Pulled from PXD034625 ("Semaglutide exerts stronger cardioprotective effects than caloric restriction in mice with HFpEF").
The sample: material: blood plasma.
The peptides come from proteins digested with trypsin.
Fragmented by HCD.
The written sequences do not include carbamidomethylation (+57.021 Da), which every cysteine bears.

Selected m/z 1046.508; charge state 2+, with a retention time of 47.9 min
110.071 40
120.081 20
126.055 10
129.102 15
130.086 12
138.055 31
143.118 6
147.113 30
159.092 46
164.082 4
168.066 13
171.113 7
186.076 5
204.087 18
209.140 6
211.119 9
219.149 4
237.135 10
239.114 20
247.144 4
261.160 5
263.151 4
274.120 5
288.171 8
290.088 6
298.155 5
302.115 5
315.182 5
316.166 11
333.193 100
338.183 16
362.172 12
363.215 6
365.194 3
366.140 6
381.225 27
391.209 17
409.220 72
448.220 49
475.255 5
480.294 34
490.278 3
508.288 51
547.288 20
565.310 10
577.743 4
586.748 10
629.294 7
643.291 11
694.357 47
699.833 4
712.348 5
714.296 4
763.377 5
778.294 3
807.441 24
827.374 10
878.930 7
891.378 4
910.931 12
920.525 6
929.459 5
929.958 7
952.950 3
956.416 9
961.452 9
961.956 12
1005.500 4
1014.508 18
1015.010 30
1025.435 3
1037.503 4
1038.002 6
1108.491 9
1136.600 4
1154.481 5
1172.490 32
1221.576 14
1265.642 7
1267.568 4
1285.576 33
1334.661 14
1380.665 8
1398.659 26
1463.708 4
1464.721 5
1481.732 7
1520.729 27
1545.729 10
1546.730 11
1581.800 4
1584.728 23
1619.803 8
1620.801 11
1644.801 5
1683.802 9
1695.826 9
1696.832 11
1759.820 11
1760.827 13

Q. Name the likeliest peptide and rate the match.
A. AVTHVGM(ox)DESEIIFVDWK (secure, 99%)

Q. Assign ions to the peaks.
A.
imm. H	110.07
imm. F	120.08
y1-18	129.10
y1-17	130.09
a2	143.12
y1	147.11
imm. W	159.09
b2	171.11
int HV-28	209.14
int TH-28	211.12
int FV-28	219.15
int HV	237.14
int TH	239.11
int FV	247.14
int IF	261.16
int DW-28	274.12
int DW	302.12
y2-18	315.18
y2-17	316.17
y2	333.19
int VTH	338.18
int FVD	362.17
a4	381.23
b4-18	391.21
b4	409.22
y3	448.22
int IFVD	475.26
a5	480.29
b5-18	490.28
b5	508.29
y4	547.29
b6	565.31
b11-18^2+	577.74
b11^2+	586.75
b12^2+	643.29
y5	694.36
b13^2+	699.83
b7	712.35
b8-64	763.38
y6	807.44
b8	827.37
y15-64^2+	878.93
y15^2+	910.93
y7	920.53
y16-64^2+	929.46
y16-64^2+ isotope	929.96
y16-17^2+	952.95
b9	956.42
y16^2+	961.45
y16^2+ isotope	961.96
precursor-64^2+	1014.51
precursor-64^2+ isotope	1015.01
b10-18	1025.44
precursor-18^2+	1037.50
precursor-17^2+	1038.00
b11-64	1108.49
y9	1136.60
b11-18	1154.48
b11	1172.49
b12-64	1221.58
y10	1265.64
b12-18	1267.57
b12	1285.58
b13-64	1334.66
y11	1380.67
b13	1398.66
y12-64	1463.71
y12-64 isotope	1464.72
b14-64	1481.73
y13-64	1520.73
b14	1545.73
b14 isotope	1546.73
y13	1584.73
y14-64	1619.80
y14-64 isotope	1620.80
b15	1644.80
y14	1683.80
b16-64	1695.83
b16-64 isotope	1696.83
b16	1759.82
b16 isotope	1760.83

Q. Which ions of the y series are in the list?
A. y1, y2, y3, y4, y5, y6, y7, y9, y10, y11, y13, y14, y15 and y16.

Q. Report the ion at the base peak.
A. m/z: 333.193 | Ion: y2 | Description: the last 2 residues (WK), charge 1+

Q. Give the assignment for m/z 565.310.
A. At m/z 565.310 the ion is b6, which denotes the first 6 residues (AVTHVG), charge 1+.